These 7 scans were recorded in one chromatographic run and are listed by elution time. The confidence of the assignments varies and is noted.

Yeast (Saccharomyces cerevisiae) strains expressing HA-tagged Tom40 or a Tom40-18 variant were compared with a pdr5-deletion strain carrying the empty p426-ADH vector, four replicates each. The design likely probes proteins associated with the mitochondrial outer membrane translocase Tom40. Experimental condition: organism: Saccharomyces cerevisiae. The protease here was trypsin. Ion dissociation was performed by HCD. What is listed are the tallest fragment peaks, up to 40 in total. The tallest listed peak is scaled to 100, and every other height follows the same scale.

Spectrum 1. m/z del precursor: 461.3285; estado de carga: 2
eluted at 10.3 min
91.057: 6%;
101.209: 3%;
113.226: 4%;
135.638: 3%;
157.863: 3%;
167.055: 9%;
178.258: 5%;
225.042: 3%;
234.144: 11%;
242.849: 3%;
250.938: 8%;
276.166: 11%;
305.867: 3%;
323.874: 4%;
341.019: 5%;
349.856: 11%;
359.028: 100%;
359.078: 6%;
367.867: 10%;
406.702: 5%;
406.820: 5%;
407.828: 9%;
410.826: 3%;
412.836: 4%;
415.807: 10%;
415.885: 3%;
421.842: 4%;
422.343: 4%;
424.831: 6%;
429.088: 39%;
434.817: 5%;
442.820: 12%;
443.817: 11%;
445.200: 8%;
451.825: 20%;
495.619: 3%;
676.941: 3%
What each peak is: no ion series assigned
Best candidate: unknown

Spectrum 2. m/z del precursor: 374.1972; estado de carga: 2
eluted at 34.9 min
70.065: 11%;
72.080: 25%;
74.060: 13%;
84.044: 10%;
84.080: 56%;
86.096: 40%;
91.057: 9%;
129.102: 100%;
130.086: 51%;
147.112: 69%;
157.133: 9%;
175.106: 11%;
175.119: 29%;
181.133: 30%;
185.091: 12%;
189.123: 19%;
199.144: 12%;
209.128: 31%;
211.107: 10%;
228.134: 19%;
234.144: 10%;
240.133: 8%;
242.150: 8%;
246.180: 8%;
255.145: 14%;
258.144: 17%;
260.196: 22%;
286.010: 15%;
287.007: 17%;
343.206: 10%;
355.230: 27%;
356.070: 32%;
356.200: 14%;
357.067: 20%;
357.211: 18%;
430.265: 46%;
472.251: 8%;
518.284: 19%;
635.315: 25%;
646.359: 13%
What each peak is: y(1) +K at 147.112 | y(2) +V at 246.180 | y(4) +PS at 430.265 | y(1)-H2O at 129.102 | y(1)-NH3 at 130.086 | b(2)-H2O at 185.091 | a(1) at 74.060 | a(2) at 175.106 | imm(P) at 70.065 | imm(V) at 72.080 | imm(K-NH3) at 84.080
Best candidate: TTDPSVK [70%]; or none of these [30%]

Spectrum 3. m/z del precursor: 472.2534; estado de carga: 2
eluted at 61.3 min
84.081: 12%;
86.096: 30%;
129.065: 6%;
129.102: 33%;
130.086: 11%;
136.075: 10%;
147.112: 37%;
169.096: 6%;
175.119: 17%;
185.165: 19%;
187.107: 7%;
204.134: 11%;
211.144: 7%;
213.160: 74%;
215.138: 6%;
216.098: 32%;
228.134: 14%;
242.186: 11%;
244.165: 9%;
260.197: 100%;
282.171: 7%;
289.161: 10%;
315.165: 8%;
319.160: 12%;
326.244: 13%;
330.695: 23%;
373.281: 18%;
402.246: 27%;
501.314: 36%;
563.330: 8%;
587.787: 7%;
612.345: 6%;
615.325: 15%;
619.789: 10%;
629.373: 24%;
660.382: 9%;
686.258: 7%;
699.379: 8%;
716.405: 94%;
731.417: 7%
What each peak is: y(1) +K at 147.112 | y(5) at 615.325 | b(2) +TN at 216.098 | y(1)-H2O at 129.102 | y(1)-NH3 at 130.086 | imm(K-NH3) at 84.081 | imm(L/I) at 86.096
Best candidate: TNLPSFHK [40%]; or none of these [60%]
Likely interfering peptide: AGVSQVLNR, charge 2, m/z 472.27; its peaks: b(2) at 129.065 | y(1) at 175.119 | b(3) at 228.134 | y(2) at 289.161 | b(4) at 315.165 | y(3) at 402.246 | y(4) at 501.314 | y(5) at 629.373 | y(6) at 716.405

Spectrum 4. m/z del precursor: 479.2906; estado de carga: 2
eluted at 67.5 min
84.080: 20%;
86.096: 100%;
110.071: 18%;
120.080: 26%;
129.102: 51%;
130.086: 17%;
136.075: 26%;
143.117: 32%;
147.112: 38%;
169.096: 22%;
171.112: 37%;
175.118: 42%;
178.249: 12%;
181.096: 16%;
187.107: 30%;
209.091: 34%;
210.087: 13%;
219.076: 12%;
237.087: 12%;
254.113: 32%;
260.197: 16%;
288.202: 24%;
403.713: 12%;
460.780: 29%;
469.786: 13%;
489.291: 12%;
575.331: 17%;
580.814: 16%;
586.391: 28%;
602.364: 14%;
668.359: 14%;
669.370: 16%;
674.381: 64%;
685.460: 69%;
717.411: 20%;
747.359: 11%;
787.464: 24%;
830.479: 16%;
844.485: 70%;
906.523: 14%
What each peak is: y(1) +K at 147.112 | y(2) +I at 260.197 | y(6) at 674.381 | y(7) +L at 787.464 | y(8) +G at 844.485 | b(2) +LG at 171.112 | y(1)-H2O at 129.102 | y(1)-NH3 at 130.086 | a(2) at 143.117 | imm(K-NH3) at 84.080 | imm(L/I) at 86.096
Best candidate: LGLGQTQIK [90%]
Modifications: none
Bonds covered: 5 of 8
Residues the ladder does not order: G4-Q7

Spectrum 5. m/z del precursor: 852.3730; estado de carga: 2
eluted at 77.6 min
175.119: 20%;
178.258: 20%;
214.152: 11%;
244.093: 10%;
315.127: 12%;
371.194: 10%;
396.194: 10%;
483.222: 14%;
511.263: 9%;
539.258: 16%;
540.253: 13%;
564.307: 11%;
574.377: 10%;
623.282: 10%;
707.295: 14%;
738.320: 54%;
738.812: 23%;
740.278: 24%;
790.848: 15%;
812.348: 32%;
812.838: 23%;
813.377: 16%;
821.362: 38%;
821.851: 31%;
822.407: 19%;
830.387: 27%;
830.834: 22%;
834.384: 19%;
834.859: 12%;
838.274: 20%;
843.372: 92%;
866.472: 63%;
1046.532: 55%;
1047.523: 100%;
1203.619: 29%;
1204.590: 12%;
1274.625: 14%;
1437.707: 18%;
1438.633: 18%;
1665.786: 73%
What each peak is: no ion series assigned
Best candidate: no peptide assigned

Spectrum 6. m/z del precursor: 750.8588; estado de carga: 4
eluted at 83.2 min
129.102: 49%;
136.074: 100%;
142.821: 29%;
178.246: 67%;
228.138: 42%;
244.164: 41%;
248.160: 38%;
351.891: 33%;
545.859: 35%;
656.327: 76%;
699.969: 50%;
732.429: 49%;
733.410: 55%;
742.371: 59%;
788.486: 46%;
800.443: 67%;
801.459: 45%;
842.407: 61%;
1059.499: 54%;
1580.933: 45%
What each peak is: no ion series assigned
Best candidate: no reliable match

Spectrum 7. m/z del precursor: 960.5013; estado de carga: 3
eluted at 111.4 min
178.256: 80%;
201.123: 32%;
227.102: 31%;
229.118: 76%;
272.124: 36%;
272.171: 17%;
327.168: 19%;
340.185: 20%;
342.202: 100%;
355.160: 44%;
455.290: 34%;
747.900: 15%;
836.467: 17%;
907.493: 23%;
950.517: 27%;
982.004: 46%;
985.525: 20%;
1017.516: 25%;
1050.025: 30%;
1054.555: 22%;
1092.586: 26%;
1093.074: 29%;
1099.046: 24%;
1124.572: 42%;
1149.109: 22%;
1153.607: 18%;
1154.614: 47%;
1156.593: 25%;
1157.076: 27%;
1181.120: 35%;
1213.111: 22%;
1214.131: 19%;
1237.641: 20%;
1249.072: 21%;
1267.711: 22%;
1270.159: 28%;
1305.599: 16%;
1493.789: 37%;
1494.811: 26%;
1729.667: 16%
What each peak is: no ion series assigned
Best candidate: no confident match